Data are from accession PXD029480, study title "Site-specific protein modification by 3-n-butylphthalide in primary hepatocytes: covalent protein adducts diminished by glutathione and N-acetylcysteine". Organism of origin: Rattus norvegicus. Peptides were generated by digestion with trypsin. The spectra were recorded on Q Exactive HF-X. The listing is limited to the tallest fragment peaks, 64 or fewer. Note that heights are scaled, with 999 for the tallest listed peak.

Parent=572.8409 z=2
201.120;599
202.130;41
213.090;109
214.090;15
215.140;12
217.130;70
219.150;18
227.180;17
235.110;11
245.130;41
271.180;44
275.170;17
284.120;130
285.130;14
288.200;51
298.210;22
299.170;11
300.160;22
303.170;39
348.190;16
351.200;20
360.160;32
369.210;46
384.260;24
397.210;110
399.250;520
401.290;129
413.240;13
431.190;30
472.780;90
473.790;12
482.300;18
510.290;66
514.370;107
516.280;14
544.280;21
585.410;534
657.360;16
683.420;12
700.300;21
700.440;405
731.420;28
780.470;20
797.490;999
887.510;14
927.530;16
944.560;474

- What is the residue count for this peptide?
  It has 10 residues.

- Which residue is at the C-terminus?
  Arginine (R)

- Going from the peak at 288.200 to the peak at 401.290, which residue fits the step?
  The gap equals 113.090 and corresponds to leucine or isoleucine (L/I), which has a residue mass of 113.084.

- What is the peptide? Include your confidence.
  TVFPDAIIIR
Estimated confidence: confident, 99%

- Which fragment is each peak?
  y2 = 288.200; y3 = 401.290; y4 = 514.370; y5 = 585.410; y6 = 700.440; y7 = 797.490; y7^2+ = 399.250; y8 = 944.560; y8^2+ = 472.780; b2 = 201.120; b3 = 348.190; y2-17 = 271.180; y3-17 = 384.260; y6-17 = 683.420; y7-17 = 780.470; y8-17 = 927.530; int. FP = 245.130; int. PDAI = 397.210; int. DAII = 413.240; int. PDAII = 510.290

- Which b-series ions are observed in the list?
  b2 and b3.